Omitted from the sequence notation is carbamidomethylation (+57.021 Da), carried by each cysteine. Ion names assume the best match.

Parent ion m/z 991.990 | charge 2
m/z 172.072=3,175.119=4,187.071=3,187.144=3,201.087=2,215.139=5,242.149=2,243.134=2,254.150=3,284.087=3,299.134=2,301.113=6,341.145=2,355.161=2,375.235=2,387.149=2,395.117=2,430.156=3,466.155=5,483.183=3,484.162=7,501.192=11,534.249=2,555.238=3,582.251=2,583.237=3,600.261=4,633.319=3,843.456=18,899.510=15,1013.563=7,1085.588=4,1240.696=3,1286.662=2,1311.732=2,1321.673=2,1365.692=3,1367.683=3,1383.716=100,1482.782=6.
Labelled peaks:
ion	m/z
y(1)	175.12
y(3)	375.24
y(7)	899.51
y(8)	1085.59
y(10)	1286.66
y(11)	1383.72
y(12)	1482.78
b(2)	172.07
b(3)	301.11
b(4)	430.16
b(5)	501.19
b(6)	600.26
b(3)-NH3	284.09
b(5)-H2O	483.18
b(5)-NH3	484.16
b(6)-H2O	582.25
b(6)-NH3	583.24
int. GE	187.07
int. EA	201.09
int. QL	242.15
int. PNS	299.13
int. GEEA	387.15
Proposed sequence: NGEEAVPNSWPWQLSLR (0.99)
Mods: none | Molecular formula: C89H131N25O27 | Theoretical neutral mass: 1981.9646 Da | Bonds covered: 10 of 16 | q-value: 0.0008 | Organism: Nematostella vectensis | Precursor neutral mass: 1981.965 Da | Stretches of unproven order: N1-G2, N8-S9, P11-L14, S15-L16

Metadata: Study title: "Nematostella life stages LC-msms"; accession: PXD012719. This one is from Nematostella vectensis. Protease: trypsin. Instrument | Q Exactive. Fragment m/z values are singly charged equivalents where a charge could be assigned, and as recorded otherwise.